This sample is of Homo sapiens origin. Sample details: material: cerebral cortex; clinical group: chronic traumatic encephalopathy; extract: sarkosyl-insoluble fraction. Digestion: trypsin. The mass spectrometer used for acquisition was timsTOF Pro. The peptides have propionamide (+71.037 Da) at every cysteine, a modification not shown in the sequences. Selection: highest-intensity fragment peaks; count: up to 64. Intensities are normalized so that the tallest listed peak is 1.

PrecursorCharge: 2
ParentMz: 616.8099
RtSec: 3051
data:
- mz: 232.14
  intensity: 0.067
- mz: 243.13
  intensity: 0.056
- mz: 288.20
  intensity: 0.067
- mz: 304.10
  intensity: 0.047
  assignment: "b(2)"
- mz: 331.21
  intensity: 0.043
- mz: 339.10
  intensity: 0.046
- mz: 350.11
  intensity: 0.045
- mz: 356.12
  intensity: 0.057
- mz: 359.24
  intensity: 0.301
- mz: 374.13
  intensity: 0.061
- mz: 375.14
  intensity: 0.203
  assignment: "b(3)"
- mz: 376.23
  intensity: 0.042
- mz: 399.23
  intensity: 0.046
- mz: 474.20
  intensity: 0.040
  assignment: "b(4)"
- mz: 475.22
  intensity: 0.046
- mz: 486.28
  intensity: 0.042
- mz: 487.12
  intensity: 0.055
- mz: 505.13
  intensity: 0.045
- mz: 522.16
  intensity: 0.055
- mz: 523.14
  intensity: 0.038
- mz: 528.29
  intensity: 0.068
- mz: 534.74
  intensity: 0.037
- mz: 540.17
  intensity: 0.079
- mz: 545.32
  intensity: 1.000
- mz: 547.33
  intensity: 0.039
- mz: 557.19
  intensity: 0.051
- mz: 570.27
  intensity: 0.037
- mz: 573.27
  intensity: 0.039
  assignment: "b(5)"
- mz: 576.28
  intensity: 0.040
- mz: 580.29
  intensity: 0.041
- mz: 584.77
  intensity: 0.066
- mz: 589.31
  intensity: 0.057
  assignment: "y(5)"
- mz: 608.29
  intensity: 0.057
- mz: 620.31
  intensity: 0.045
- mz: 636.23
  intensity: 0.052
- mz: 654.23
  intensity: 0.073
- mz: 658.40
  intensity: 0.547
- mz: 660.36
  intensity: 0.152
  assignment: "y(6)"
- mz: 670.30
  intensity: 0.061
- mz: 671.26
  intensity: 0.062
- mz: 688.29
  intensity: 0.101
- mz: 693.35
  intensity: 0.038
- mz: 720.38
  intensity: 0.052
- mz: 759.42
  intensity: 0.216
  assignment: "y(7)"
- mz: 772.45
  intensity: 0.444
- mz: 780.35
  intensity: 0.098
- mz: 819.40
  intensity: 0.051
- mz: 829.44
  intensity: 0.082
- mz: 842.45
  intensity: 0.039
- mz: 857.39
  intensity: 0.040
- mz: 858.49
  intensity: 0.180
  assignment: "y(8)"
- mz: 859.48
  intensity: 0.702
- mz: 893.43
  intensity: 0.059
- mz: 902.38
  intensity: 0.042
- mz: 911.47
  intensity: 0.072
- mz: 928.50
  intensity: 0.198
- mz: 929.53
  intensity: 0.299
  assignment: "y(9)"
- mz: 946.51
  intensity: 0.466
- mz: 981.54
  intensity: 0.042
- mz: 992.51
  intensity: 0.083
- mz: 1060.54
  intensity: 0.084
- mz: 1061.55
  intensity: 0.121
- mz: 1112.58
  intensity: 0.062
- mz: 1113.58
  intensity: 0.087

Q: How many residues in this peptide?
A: 11 amino acid residues.

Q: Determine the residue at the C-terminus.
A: Lysine [K].

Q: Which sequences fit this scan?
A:
  CEAVVADVLDK | very high

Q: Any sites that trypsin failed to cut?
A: No missed cleavages.

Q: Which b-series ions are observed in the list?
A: b2, b3, b4 and b5.

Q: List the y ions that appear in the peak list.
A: y5, y6, y7, y8 and y9.

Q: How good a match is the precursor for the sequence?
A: The error is -5.3 ppm relative to the theoretical m/z of 616.8132.